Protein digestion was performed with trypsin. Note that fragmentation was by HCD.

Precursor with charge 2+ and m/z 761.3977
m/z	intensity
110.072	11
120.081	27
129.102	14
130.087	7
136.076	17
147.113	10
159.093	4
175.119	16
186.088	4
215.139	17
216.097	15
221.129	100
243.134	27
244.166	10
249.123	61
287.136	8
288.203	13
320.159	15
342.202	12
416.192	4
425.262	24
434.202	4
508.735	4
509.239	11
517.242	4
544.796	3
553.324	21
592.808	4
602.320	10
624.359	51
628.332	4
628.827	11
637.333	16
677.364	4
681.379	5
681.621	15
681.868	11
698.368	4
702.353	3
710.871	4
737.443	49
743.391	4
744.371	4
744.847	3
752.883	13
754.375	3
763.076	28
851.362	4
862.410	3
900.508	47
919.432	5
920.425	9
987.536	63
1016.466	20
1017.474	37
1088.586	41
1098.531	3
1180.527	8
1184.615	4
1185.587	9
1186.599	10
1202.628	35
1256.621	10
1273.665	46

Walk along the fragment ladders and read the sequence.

Precursor m/z 761.3977, charge 2+, neutral mass 1520.781 Da.

Beginning at water plus a proton (19.018), read the y ions from the C-terminus:
y1 175.119: +156.101 = R
y2 288.203: +113.084 = L/I
y3 425.262: +137.059 = H
y4 553.324: +128.062 = Q
y5 624.359: +71.035 = A
y6 737.443: +113.084 = L/I
y7 900.508: +163.065 = Y
y8 987.536: +87.028 = S
y9 1088.586: +101.050 = T
y10 1202.628: +114.042 = N
y11 1273.665: +71.037 = A
Step from the last y ion to MH+: 248.12 = a gap, perhaps F + T

b ladder, starting at 1.007 for a proton, read from the N-terminus:
b2 249.123: +248.116 = a gap, perhaps F + T
b3 320.159: +71.036 = A
b4 434.202: +114.043 = N

Combined: [gap 248.116]ANTSYLAQHLR. These steps give only the mass of each gap. Any L could be I.

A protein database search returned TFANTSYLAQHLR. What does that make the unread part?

248.116 Da is TF, whose residues add up to 248.116.
Peptide mass: 1520.774 Da (calculated).

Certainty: 0.99
Assigned peaks:
221.129: a2
987.536: y8
249.123: b2
624.359: y5
737.443: y6
900.508: y7
1273.665: y11
1088.586: y9
1202.628: y10
120.081: F immonium
425.262: y3
553.324: y4
136.076: Y immonium
175.119: y1
637.333: y11++
320.159: b3
216.097: NT internal
288.203: y2
752.883: precursor-NH3++
628.827: y11-NH3++
110.072: H immonium
287.136: ANT internal
434.202: b4
592.808: y10-H2O++
517.242: b5-H2O
628.332: y11-H2O++
1184.615: y10-H2O
416.192: b4-H2O
710.871: y12++
186.088: AN internal
702.353: y12-NH3++
544.796: y9++